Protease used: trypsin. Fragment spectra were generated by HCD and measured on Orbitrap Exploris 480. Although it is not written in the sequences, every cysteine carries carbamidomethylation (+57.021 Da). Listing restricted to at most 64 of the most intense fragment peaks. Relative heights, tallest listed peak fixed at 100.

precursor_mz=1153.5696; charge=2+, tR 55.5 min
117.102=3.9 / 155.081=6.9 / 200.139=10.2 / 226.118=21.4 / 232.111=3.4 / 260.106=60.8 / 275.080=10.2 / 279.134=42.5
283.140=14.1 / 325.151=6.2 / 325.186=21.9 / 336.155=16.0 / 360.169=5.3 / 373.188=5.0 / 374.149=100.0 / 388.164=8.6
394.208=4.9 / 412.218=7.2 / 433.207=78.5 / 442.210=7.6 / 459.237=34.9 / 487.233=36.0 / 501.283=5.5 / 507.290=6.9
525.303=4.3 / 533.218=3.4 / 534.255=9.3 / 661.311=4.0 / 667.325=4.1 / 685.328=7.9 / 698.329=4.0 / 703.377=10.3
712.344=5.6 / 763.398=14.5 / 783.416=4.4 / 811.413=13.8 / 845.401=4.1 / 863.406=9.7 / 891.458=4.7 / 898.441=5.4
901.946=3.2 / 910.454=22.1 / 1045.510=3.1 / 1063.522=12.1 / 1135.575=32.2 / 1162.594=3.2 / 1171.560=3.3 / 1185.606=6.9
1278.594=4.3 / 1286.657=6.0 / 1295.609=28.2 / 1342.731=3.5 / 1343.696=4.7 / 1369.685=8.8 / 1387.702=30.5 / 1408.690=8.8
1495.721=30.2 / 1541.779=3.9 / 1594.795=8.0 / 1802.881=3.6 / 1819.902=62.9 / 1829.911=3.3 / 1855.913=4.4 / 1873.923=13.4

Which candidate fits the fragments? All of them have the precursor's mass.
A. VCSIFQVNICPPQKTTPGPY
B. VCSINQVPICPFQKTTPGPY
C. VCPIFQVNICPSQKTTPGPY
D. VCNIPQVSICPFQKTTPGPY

Candidate D: VCNIPQVSICPFQKTTPGPY. Tally of matched b and y ions: 8 for A, 13 for B, 9 for C and 21 for D.

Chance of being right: 0.99
Annotated peaks: 374.15 [b3], 433.21 [y4], 1819.90 [y16], 260.11 [b2], 279.13 [y2], 487.23 [b4], 459.24 [a4], 1135.58 [y10], 1495.72 [y13], 1295.61 [y11], 910.45 [y16++], 325.19 [internal NIP], 226.12 [internal PQ], 336.16 [y3], 763.40 [y7], 811.41 [b7], 1873.92 [b16], 703.38 [internal PFQKTT], 275.08 [internal CN], 534.26 [y5], 1408.69 [y12], 388.16 [internal CNI], 1594.80 [y14], 685.33 [internal PQVSIC], 412.22 [internal PQVS], 155.08 [internal PG], 712.34 [b6], 501.28 [internal PFQK], 898.44 [b8], 373.19 [internal PFQ], 891.46 [y8], 1855.91 [b16-H2O], 783.42 [a7], 525.30 [internal PQVSI], 1802.88 [y16-NH3], 232.11 [a2], 533.22 [internal CPFQ], 1171.56 [b10], 901.95 [y16-NH3++]